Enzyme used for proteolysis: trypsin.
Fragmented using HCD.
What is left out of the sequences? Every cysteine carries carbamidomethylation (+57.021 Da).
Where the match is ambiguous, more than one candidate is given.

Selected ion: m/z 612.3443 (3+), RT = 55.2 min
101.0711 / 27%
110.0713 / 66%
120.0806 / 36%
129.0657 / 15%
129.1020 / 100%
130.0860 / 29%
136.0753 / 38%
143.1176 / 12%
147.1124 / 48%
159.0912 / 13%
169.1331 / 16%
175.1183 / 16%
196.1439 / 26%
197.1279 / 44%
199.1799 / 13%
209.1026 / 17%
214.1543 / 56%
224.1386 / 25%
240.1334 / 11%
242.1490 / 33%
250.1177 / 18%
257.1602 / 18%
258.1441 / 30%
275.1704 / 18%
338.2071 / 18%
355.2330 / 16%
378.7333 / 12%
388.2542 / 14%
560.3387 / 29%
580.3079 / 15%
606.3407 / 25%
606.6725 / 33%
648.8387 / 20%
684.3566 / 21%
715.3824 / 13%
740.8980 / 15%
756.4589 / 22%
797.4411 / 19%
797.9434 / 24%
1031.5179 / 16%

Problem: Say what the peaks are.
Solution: {"147.1124": "y1", "275.1704": "y2", "388.2542": "y3", "560.3387": "y5", "756.4589": "y7", "378.7333": "y7++", "1031.5179": "y9", "580.3079": "y10++", "648.8387": "y11++", "684.3566": "y12++", "740.8980": "y13++", "797.4411": "y14++", "242.1490": "b2", "355.2330": "b3", "129.1020": "y1-H2O", "130.0860": "y1-NH3", "257.1602": "y2-H2O", "258.1441": "y2-NH3", "224.1386": "b2-H2O", "338.2071": "b3-NH3", "715.3824": "b13-H2O++", "101.0711": "a1", "214.1543": "a2", "606.3407": "precursor-H2O+++", "606.6725": "precursor-NH3+++", "169.1331": "internal-PV-CO", "197.1279": "internal-PV", "209.1026": "internal-AH", "110.0713": "imm H", "797.9434": "y14++ iso1"}

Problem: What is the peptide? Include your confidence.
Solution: QLLLAHKDCPVTALQK
Estimated probability: 99%
Lower-ranked matches: nothing close

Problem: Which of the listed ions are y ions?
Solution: y1, y2, y3, y5, y7, y9, y10, y11, y12, y13 and y14.

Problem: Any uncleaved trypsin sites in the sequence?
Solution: 1 left uncut: after K7.

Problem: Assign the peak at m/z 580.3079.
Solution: The annotation at m/z 580.3079 is y10++, which stands for the last 10 residues (KDCPVTALQK), charge 2+.

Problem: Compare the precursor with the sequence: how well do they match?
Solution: The theoretical value, m/z 612.3451, yields a relative error of -1.3 ppm.